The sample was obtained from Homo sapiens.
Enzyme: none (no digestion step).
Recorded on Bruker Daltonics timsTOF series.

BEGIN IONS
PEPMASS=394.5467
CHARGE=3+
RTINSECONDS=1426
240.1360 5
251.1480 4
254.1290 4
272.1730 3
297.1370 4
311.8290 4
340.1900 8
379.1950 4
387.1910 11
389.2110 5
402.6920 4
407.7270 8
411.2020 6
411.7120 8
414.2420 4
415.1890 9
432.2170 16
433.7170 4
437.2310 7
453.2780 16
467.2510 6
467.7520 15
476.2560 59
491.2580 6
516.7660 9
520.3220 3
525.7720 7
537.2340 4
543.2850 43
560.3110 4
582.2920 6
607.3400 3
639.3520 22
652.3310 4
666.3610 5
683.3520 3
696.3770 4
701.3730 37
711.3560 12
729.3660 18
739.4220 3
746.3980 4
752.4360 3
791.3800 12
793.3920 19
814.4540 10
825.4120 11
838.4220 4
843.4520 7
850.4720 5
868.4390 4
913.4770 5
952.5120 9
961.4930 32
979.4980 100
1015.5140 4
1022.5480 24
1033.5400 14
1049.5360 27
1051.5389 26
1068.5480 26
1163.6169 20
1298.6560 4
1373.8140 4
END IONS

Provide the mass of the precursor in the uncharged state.
1180.618 Da. Working: subtract the proton mass 1.00728 from the m/z, then multiply by 3.

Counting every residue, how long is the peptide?
Residue count: 9.

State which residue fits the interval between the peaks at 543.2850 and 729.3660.
gap=186.0810; residue=tryptophan (W); residue mass=186.0793

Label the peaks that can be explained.
340.1900: y3+ +HAL; 453.2780: y4+ +I; 639.3520: y5+ +W; 415.1890: b3+ +ERE; 543.2850: b4+ +K; 729.3660: b5+ +W; 979.4980: b7+ +IH; 525.7720: b8++ +A; 711.3560: b5-H2O+; 825.4120: b6-NH3+; 961.4930: b7-H2O+; 516.7660: b8-H2O++; 387.1910: a3+; 701.3730: a5+; 251.1480: int(IH); 414.2420: int(REK); 437.2310: int(WIH)

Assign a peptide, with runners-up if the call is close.
EREKWIHAL, 0.99